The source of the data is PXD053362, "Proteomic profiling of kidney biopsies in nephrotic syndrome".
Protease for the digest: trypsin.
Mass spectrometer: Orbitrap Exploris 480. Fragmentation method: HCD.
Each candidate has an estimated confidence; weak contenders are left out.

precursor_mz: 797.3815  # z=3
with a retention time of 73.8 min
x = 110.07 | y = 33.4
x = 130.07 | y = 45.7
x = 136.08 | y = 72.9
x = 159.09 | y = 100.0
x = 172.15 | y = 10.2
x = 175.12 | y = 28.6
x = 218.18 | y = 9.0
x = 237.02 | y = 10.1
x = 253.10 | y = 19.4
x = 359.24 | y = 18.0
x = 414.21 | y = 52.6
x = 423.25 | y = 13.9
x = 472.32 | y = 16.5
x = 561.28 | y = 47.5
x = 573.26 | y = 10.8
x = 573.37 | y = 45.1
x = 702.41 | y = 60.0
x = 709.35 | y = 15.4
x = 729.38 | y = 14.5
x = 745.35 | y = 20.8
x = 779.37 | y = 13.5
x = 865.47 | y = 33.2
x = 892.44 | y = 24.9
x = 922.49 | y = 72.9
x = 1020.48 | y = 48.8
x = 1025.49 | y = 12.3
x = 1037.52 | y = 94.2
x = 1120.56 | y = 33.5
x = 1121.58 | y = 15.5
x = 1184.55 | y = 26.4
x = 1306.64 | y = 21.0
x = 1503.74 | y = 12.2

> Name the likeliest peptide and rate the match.
IYHFPAYQWM[Oxidation]DGYETLALR (prob. 0.99)

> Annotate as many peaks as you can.
159.09 (Imm-W) | 1037.52 (y(9)) | 136.08 (Imm-Y) | 922.49 (y(8)) | 702.41 (y(6)) | 414.21 (b(3)) | 1020.48 (b(8)) | 561.28 (b(4)) | 573.37 (y(5)) | 1120.56 (y(10)-CH4SO) | 110.07 (Imm-H) | 865.47 (y(7)) | 175.12 (y(1)) | 1184.55 (y(10)) | 892.44 (b(7)) | 1306.64 (y(11)-CH4SO) | 359.24 (y(3)) | 472.32 (y(4)) | 729.38 (b(6))